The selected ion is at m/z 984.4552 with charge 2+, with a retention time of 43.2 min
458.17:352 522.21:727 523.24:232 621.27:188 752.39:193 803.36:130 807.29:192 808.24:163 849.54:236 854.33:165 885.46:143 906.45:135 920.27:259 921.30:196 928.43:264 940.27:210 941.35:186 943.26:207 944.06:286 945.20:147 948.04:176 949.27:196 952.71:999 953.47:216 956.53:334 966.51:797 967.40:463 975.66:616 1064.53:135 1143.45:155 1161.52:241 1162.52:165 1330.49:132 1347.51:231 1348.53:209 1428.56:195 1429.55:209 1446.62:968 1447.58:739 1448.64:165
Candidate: EFFVDEHSAVWVPM[Oxidation]MK
Conf.: 0.50
Alternative assignments: EFFVDEHSAVWVPMM[Oxidation]K (confidence 0.45)
Same sequence; the site is what is uncertain.
Observed mass: 1966.896 Da
Assignments (first sequence): y4 at 522.21 | b4 at 523.24 | y5 at 621.27 | y6 at 807.29 | y7 at 906.45 | precursor-H2O^2 at 975.66 | y9 at 1064.53 | b10-H2O at 1143.45 | b10 at 1161.52 | b10+i at 1162.52 | y11 at 1330.49 | b11 at 1347.51 | b11+i at 1348.53 | y12-NH3 or b12-H2O at 1428.56 | b12 at 1446.62 | b12+i at 1447.58

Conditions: The sample: run type: standard; material: synthetic tryptic peptide pool. Instrument: Orbitrap Fusion ETD, CID. Low-resolution MS/MS; allow 0.5 m/z on fragment masses. The sample consists of synthetic peptides.